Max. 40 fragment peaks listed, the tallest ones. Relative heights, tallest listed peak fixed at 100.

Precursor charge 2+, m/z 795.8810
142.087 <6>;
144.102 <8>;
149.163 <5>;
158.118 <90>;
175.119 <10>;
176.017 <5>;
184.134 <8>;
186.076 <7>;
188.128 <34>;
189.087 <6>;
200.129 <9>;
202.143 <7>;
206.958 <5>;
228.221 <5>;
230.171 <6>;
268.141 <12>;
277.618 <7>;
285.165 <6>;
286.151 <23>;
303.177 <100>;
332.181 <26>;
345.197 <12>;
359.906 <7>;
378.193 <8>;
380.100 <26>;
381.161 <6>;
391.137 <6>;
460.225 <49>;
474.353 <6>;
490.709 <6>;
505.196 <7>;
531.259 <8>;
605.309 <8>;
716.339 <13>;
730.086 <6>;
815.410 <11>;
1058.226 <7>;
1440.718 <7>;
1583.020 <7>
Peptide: [+229.1629]-DDAGQVSPSSDQR
Confidence: firm
PTMs: a TMT 6/10/11-plex tag on the N-terminus
Monoisotopic mass: 1589.7484 Da
Share of listed intensity explained: 41%
Order taken from the database: G4-Q5, S7-D11
Assigned peaks: 303.177 [y2]; 460.225 [b2]; 286.151 [y2-NH3]; 716.339 [b5]; 345.197 [b1]; 815.410 [b6]; 175.119 [y1]; 531.259 [b3]; 285.165 [y2-H2O]; 230.171 [cleaved tag]

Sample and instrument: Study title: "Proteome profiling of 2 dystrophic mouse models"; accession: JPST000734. The analysed material came from Mus musculus. The sample: strain: C57BL/6 background; material: tibialis anterior muscle; health: mixed: healthy and Duchenne muscular dystrophy models; time: 16 weeks of age; multiplexed genotypes: wild type, mdx, mdx52 (3 mice each); fraction: IEF fraction 03. Protease for the digest: trypsin. The measurements used Q Exactive as the mass spectrometer and HCD for fragmentation.